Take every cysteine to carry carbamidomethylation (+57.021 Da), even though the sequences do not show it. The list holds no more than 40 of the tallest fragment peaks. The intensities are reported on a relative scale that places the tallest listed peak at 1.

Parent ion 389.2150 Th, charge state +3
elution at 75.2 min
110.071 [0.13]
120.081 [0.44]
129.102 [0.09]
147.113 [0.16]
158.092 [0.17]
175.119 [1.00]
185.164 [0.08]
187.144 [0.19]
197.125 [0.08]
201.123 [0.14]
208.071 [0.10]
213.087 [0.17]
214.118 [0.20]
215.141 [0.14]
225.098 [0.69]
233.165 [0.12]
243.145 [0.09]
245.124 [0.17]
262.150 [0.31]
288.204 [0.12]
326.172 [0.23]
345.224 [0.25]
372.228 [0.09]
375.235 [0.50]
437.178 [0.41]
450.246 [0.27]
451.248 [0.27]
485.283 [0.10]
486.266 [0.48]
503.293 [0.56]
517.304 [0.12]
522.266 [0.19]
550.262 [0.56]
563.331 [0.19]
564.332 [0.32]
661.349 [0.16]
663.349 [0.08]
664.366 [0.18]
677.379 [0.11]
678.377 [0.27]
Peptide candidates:
1. SHPDLLQLSR - 0.99
Explained intensity: 60%; Bonds covered: 7 of 9; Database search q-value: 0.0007; Source protein: Inverted formin-2 (Inf2, Q0GNC1); Residues the ladder does not order: S1-H2, P3-D4
Peak annotations:
y1: 175.119
y2: 262.150
y3: 375.235
y4: 503.293
b2: 225.098
b4: 437.178
b5: 550.262
b6: 663.349
y1-NH3: 158.092
y2-NH3: 245.124
y4-H2O: 485.283
y4-NH3: 486.266
y4-H2O++: 243.145
a5: 522.266
internal-LS: 201.123
internal-PD: 213.087
internal-PDL: 326.172
imm(H): 110.071

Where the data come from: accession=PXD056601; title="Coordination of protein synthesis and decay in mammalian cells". The sample originates from Mus musculus. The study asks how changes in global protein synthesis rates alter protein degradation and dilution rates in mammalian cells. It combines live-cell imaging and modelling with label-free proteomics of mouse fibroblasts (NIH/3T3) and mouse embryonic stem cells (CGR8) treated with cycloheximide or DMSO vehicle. The proteins underwent trypsin digestion. Instrument: Orbitrap Exploris 480; fragmentation: HCD.